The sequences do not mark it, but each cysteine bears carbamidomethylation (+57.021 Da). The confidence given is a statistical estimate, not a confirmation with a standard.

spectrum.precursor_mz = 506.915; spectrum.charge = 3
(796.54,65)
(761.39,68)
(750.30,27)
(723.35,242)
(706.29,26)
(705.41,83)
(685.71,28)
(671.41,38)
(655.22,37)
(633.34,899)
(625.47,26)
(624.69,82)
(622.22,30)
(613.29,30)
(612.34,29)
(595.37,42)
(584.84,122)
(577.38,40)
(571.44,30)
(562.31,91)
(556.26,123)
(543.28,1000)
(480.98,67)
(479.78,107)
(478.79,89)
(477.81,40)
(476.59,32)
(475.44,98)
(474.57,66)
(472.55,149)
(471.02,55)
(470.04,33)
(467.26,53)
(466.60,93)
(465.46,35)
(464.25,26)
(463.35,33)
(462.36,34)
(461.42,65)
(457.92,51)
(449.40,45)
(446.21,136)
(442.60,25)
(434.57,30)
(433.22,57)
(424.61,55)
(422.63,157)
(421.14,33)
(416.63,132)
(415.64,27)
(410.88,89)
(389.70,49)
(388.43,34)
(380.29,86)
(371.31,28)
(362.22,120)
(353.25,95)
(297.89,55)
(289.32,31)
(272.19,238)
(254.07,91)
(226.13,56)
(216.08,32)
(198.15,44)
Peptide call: [-17.0265]-QAAPGPQQSQPPSSR - 99%
Backbone bonds with an ion: 7 of 14 | Source protein: Protein bassoon (Bsn, O88737) | Residues: 3760-3774 | Neutral mass: 1517.723 Da | Residues the ladder does not order: Q1-A3, P6-Q8, P12-R15
Peaks accounted for:
(796.54,65) "none"
(761.39,68) "b8"
(750.30,27) "none"
(723.35,242) "none"
(706.29,26) "none"
(705.41,83) "none"
(685.71,28) "none"
(671.41,38) "y6"
(655.22,37) "none"
(633.34,899) "b7 or y12(2+)"
(625.47,26) "none"
(624.69,82) "none"
(622.22,30) "none"
(613.29,30) "none"
(612.34,29) "none"
(595.37,42) "none"
(584.84,122) "y11(2+)"
(577.38,40) "none"
(571.44,30) "none"
(562.31,91) "none"
(556.26,123) "y10(2+)"
(543.28,1000) "y5"
(480.98,67) "none"
(479.78,107) "b10-H2O(2+)"
(478.79,89) "none"
(477.81,40) "none"
(476.59,32) "none"
(475.44,98) "none"
(474.57,66) "none"
(472.55,149) "none"
(471.02,55) "none"
(470.04,33) "none"
(467.26,53) "none"
(466.60,93) "none"
(465.46,35) "none"
(464.25,26) "none"
(463.35,33) "none"
(462.36,34) "none"
(461.42,65) "none"
(457.92,51) "none"
(449.40,45) "none"
(446.21,136) "y4"
(442.60,25) "none"
(434.57,30) "none"
(433.22,57) "none"
(424.61,55) "none"
(422.63,157) "none"
(421.14,33) "none"
(416.63,132) "none"
(415.64,27) "none"
(410.88,89) "none"
(389.70,49) "none"
(388.43,34) "none"
(380.29,86) "none"
(371.31,28) "none"
(362.22,120) "none"
(353.25,95) "none"
(297.89,55) "none"
(289.32,31) "none"
(272.19,238) "y5(2+)"
(254.07,91) "b3"
(226.13,56) "a3"
(216.08,32) "none"
(198.15,44) "none"

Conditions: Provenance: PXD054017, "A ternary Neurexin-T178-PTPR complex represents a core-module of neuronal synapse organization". The study covers Mus musculus and Rattus norvegicus. Experimental condition: material: brain membrane fraction; treatment: affinity purification with anti-NXPH1; method: Orbitrap Elite, CID top10. The digesting enzyme was trypsin. These are CID spectra. Expect fragment mass errors of up to 0.5 m/z.